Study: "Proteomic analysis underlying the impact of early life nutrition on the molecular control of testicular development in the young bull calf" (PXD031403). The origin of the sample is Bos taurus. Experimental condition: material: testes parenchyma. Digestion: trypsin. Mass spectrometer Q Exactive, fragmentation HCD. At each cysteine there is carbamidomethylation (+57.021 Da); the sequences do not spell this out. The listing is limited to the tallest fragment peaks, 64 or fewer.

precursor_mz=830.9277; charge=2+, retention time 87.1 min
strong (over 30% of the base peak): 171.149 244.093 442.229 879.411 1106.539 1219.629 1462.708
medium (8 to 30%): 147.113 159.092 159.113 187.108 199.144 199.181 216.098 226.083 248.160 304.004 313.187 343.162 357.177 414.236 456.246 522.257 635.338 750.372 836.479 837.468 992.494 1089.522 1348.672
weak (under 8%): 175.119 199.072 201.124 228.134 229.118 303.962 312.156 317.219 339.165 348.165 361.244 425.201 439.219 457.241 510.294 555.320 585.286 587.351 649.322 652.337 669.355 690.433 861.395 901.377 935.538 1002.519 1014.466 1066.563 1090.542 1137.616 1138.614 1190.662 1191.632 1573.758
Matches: none found
Observed mass: 1659.841 Da